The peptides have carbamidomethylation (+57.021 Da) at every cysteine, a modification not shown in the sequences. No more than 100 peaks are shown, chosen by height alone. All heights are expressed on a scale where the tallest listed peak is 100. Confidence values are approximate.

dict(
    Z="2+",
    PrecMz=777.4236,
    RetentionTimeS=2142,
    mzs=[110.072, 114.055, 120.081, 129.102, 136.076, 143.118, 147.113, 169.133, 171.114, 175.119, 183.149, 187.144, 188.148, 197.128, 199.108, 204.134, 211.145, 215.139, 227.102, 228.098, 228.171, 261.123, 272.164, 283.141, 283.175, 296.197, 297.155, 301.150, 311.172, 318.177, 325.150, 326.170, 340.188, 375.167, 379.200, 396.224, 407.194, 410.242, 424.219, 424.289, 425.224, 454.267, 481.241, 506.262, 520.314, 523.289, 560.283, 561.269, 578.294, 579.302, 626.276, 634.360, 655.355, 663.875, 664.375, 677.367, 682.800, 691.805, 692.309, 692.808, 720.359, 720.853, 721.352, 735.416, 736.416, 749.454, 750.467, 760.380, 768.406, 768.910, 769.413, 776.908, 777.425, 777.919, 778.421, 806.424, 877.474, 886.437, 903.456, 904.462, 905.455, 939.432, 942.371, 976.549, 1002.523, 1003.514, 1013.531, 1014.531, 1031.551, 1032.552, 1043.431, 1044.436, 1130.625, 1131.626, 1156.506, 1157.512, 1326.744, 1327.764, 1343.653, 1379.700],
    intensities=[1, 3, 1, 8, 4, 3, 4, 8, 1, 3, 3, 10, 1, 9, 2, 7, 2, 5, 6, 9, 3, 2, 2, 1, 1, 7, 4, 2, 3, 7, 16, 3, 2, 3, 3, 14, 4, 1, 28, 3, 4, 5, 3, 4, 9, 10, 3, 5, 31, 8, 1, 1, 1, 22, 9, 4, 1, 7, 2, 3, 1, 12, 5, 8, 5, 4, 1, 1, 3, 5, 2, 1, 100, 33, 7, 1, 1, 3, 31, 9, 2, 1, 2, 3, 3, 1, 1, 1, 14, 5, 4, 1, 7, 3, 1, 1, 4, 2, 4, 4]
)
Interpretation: [Acetyl]-ANPVVKPEVPYNGK
Conf.: 0.99
Modifications: acetylation on the N-terminus
Elemental formula: C71H112N18O21
Theoretical neutral mass: 1552.8249 Da
Bonds covered: 12 of 13
Protein: Galectin domain-containing protein (PSYICH_LOCUS11482, A0A9P0D2P2)
Species: Psylliodes chrysocephalus
Neutral mass: 1552.833 Da
Annotation:
114.055: b1
129.102: y1-H2O
136.076: immonium Y
147.113: y1
169.133: internal PV-CO
197.128: internal PV
199.108: internal PE-CO
204.134: y2
227.102: internal PE
228.098: b2
228.171: internal VK
261.123: internal PY
296.197: internal PVV
297.155: a3
301.150: y3-NH3
311.172: internal NPV
318.177: y3
325.150: b3
326.170: internal PEV
375.167: internal PYN
396.224: a4
407.194: b4-NH3
410.242: internal NPVV
424.219: b4
424.289: internal PVVK
425.224: b4 isotope
454.267: internal VKPE
481.241: y4
506.262: b5-NH3
523.289: b5
561.269: y5-NH3
578.294: y5
579.302: y5 isotope
634.360: b6-NH3
655.355: y12-NH3++
663.875: y12++
664.375: y12++ isotope
677.367: y6
768.406: precursor-H2O++
768.910: precursor-NH3++
769.413: precursor-NH3++ isotope
777.425: precursor++
877.474: b8
886.437: y8-NH3
903.456: y8
904.462: y8 isotope
976.549: b9
1013.531: y9-H2O
1014.531: y9-H2O isotope
1031.551: y9
1032.552: y9 isotope
1130.625: y10
1131.626: y10 isotope
1326.744: y12

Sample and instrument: In terms of species, the sample is from Psylliodes chrysocephalus. The protein sample was treated with trypsin for digestion. Instrument = Q Exactive; fragmentation = HCD.